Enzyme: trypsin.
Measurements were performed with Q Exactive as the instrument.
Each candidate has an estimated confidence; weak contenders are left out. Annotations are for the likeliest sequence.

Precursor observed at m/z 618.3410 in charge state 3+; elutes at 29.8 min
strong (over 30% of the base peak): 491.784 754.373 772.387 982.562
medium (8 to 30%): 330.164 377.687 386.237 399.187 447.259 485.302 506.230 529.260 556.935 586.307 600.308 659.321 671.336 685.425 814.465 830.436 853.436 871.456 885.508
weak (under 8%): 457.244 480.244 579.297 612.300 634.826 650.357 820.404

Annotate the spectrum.
  330.164 ETV internal
  377.687 b8-H2O 2+
  386.237 y4
  399.187 PAET internal
  485.302 y5
  491.784 y10 2+
  529.260 b5
  600.308 b6
  671.336 b7
  685.425 y7
  754.373 b8-H2O
  772.387 b8
  814.465 y8
  853.436 b9-H2O
  871.456 b9
  885.508 y9
  982.562 y10

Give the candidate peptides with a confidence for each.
{"KDDVAAATVPAETVVAPAK": "99%"}

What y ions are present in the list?
y4, y5, y7, y8, y9 and y10.

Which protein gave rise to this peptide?
Putative DNA-binding protein At1g48610 (At1g48610, Q94AD1), residues 125 to 143 (not unique: other genes encoding it, 3).

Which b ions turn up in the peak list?
b5, b6, b7, b8 and b9.

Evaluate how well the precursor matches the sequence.
The deviation from the calculated m/z of 618.3387 is +3.8 ppm.